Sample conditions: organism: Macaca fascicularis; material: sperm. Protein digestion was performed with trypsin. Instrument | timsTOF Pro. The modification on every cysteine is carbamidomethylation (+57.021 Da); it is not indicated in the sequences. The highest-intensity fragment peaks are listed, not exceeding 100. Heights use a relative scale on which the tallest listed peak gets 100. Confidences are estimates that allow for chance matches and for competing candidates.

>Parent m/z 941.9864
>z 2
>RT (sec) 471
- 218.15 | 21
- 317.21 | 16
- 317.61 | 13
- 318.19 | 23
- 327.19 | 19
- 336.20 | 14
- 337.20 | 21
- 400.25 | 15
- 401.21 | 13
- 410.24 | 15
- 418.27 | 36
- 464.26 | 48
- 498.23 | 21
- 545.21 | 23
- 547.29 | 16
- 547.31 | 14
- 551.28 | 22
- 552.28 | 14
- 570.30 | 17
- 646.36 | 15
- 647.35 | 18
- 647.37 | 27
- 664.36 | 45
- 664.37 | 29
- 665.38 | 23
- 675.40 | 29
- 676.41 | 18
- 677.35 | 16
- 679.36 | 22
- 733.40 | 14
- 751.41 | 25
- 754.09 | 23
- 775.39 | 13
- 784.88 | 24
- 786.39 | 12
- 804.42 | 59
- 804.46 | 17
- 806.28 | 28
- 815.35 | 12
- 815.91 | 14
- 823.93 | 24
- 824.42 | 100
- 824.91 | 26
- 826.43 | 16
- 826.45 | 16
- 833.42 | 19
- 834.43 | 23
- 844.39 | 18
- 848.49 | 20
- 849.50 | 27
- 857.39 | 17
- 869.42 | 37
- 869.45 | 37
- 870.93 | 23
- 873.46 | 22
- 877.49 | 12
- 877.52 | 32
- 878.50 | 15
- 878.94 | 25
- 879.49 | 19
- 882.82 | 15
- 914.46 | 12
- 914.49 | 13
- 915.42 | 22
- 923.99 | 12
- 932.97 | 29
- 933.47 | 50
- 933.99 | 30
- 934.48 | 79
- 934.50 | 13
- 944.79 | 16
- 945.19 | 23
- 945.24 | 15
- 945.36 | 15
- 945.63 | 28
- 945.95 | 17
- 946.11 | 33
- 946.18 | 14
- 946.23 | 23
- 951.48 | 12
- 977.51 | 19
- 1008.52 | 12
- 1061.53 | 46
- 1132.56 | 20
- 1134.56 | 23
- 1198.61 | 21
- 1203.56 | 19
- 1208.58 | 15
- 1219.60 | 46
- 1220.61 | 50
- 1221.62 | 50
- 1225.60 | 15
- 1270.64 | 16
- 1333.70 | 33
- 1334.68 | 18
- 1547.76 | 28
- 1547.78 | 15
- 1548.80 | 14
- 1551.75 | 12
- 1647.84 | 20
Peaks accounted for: y2 +AK (218.15); y3 +V (317.21); y4 +T (418.27); y5 +E (547.31); y6 +K (675.40); y7 +E (804.46); y9 +EQ (1061.53); y10 +A (1132.56); y11 +S (1219.60); y14 +QSI (1547.78); y15++ +V (823.93); y16++ +V (873.46); b3 +HVV (336.20); b4 +Q (464.26); b5 +S (551.28); b6 +I (664.37); b7 +S (751.41); b9 +AE (951.48); b11 +QE (1208.58); b15++ (833.42); y4-H2O (400.25); y8-H2O (914.49); b3-H2O (318.19); b6-H2O (646.36); b6-NH3 (647.35); b7-H2O (733.40); b8-H2O (804.42); b14-NH3++ (775.39); b15-H2O (1647.84); b15-H2O++ (824.42); b15-NH3++ (824.91); prec-H2O++ (932.97); prec-NH3++ (933.47); y11 13C (1220.61); y11 13C2 (1221.62)
Shortlist: {"HVVQSISAEQEKETVAK": "99%"}
Mods: none; Calculated monoisotopic mass: 1881.9796 Da; Precursor mass error: -11.3 ppm; Observed mass: 1881.958 Da; Residues whose order the peaks leave open: A16-K17